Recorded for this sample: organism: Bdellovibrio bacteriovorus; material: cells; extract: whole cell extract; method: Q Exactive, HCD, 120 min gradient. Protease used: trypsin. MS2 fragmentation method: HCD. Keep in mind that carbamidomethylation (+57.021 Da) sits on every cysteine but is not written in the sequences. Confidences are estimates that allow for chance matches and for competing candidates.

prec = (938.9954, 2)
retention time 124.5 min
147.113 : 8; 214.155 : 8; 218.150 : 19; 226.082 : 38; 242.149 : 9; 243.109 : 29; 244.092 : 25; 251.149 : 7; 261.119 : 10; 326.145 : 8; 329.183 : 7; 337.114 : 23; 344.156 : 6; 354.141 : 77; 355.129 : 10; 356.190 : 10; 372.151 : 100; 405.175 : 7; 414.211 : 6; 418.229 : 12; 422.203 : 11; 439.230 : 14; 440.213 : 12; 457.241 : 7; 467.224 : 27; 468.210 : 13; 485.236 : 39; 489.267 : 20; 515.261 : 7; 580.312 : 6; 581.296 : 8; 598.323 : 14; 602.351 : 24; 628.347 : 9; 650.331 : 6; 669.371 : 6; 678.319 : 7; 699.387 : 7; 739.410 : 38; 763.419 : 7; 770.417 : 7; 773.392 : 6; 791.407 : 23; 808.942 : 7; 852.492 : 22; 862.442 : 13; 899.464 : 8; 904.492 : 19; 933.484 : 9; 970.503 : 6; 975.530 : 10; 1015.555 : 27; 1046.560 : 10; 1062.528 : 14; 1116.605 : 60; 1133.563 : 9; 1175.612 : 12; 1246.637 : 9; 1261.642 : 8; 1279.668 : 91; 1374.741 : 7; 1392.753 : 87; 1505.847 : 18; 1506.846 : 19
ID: ENQILYTYLHLAAEAK
Certainty: almost certain, 99%
Could also be: none found
Modified residues: none
Elemental formula: C86H133N21O26
Monoisotopic mass: 1875.9731 Da
Share of listed intensity explained: 75%
Bonds covered: 13 of 15
Residues whose order the peaks leave open: E1-N2, A13-E14
Marked peaks: 147.113 = y1, 218.150 = y2, 418.229 = y4, 489.267 = y5, 602.351 = y6, 739.410 = y7, 852.492 = y8, 1015.555 = y9, 1116.605 = y10, 1279.668 = y11, 1392.753 = y12, 1505.847 = y13, 244.092 = b2, 372.151 = b3, 485.236 = b4, 598.323 = b5, 329.183 = y3-H2O, 1374.741 = y12-H2O, 808.942 = y14-NH3++, 226.082 = b2-H2O, 354.141 = b3-H2O, 467.224 = b4-H2O, 468.210 = b4-NH3, 580.312 = b5-H2O, 581.296 = b5-NH3, 344.156 = a3, 457.241 = a4, 214.155 = internal QI-CO, 242.149 = internal QI, 243.109 = internal NQ, 251.149 = internal LH, 356.190 = internal NQI, 414.211 = internal YLH, 515.261 = internal TYLH, 1506.846 = y13 13C